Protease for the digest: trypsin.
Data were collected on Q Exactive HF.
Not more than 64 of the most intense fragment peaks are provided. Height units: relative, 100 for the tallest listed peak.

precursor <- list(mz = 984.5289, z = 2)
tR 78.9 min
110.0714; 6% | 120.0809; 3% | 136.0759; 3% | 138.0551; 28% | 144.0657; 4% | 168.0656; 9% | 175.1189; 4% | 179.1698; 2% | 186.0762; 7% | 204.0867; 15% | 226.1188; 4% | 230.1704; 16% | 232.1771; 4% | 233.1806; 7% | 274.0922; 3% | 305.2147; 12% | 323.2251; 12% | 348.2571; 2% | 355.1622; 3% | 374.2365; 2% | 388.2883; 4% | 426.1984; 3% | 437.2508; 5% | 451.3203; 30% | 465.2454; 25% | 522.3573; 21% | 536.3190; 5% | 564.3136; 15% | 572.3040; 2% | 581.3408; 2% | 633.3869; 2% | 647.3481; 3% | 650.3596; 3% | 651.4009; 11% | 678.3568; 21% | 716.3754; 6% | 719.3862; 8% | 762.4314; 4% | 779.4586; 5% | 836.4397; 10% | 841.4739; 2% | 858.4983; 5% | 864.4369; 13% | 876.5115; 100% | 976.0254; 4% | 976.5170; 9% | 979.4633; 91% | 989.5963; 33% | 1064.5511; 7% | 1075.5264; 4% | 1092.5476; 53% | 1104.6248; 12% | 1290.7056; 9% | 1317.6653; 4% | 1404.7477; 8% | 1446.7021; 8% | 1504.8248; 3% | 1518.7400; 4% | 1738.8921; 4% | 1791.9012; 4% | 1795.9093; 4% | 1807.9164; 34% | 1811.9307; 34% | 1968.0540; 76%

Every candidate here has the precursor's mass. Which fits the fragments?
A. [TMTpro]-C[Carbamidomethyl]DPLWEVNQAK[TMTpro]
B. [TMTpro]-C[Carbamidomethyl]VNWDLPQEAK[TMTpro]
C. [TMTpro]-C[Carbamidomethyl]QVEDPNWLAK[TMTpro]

Pick B, [TMTpro]-C[Carbamidomethyl]VNWDLPQEAK[TMTpro]. For the b and y ions, the match counts are 4 for A, 17 for B and 4 for C.

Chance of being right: 99%
Matched peaks: y1 = 451.3203, y2 = 522.3573, y3 = 651.4009, y4 = 779.4586, y5 = 876.5115, y6 = 989.5963, y7 = 1104.6248, y8 = 1290.7056, y9 = 1404.7477, b1 = 465.2454, b2 = 564.3136, b3 = 678.3568, b4 = 864.4369, b5 = 979.4633, b6 = 1092.5476, b8 = 1317.6653, b9 = 1446.7021, y3-H2O = 633.3869, y4-NH3 = 762.4314, y5-H2O = 858.4983, b6-NH3 = 1075.5264, a1 = 437.2508, a2 = 536.3190, a3 = 650.3596, a4 = 836.4397, a6 = 1064.5511, prec-NH3++ = 976.0254, prec = 1968.0540, int. PQ = 226.1188, int. PQE = 355.1622, int. PQEA = 426.1984, cleaved tag = 305.2147